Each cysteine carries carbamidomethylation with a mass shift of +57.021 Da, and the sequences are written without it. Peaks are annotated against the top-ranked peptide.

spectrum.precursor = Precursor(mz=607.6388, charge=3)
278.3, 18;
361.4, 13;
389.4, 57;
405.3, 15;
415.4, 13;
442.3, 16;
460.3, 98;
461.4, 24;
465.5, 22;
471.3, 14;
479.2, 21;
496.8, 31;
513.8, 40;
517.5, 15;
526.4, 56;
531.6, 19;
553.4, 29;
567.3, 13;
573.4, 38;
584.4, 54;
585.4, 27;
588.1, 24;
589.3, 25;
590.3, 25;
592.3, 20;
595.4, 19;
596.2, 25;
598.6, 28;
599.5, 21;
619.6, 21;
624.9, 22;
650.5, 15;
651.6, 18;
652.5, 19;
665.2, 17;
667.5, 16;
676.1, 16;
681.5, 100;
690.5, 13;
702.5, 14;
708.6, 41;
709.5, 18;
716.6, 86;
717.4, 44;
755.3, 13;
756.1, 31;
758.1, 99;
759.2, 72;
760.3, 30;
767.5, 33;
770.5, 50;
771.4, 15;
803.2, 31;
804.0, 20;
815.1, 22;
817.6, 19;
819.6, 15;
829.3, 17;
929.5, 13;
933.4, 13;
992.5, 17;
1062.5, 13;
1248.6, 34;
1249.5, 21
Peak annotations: {"y3 +TLR": 389.4, "y4 +A": 460.3, "y5 +I": 573.4, "y6 +E": 702.5, "y9(2+) +YEG": 526.4, "y11(2+) +GE": 619.6, "y12(2+) +I": 676.1, "b4": 471.3, "b5 +I": 584.4, "b7 +GE": 770.5, "b8 +Y": 933.4, "b9 +E": 1062.5, "b11 +GE": 1248.6, "b11(2+)": 624.9, "b12(2+) +I": 681.5, "b13(2+) +A": 716.6, "b14(2+) +T": 767.5, "y4-H2O": 442.3, "y9-H2O(2+)": 517.5, "b5-NH3": 567.3, "b15-H2O(2+)": 815.1, "y4 13C": 461.4, "b5 13C": 585.4, "b7 13C": 771.4, "b11 13C": 1249.5}
Matches:
- LNDQIGEYEGEIATLR	99%
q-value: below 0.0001; Neutral mass: 1819.895 Da; Order not fixed by the main ion series: L1-Q4, G6-E7, L15-R16

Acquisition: The material is from Magallana gigas. Conditions of this sample: material: gill mitochondria; extract: phosphoprotein-enriched mitochondrial proteins. Digestion protease: trypsin. Fragments were measured at unit resolution, so match them within 0.5 m/z.